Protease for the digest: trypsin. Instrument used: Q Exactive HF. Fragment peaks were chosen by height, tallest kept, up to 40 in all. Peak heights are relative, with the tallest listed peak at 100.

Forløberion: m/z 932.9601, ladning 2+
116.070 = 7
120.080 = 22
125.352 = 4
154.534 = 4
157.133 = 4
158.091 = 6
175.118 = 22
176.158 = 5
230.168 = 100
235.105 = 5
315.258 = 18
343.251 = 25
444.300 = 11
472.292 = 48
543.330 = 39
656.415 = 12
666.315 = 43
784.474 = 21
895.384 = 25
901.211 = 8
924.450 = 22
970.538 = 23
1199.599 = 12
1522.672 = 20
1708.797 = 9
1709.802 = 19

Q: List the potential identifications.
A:
#1 (tmt)-IEALQADNDFTNER, 0.99

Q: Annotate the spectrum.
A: {"y1+": 175.118, "y5+": 666.315, "y7+": 895.384, "y13+": 1522.672, "b1+": 343.251, "b2+": 472.292, "b3+": 543.330, "b4+": 656.415, "b5+": 784.474, "b7+": 970.538, "b9+": 1199.599, "y1-NH3+": 158.091, "a1+": 315.258, "a2+": 444.300, "precursor-NH3++": 924.450, "imm. F": 120.080, "cleaved tag": 230.168}

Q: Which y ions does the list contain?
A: y1, y5, y7 and y13.

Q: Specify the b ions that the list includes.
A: b1, b2, b3, b4, b5, b7 and b9.

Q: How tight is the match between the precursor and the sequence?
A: The m/z should be 932.9656 in theory, so the error is -5.8 ppm.

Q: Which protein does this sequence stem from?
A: Sarcolemmal membrane-associated protein (Slmap, Q3URD3, Mus musculus), residues 360 to 373 (not unique: other genes encoding it, 1).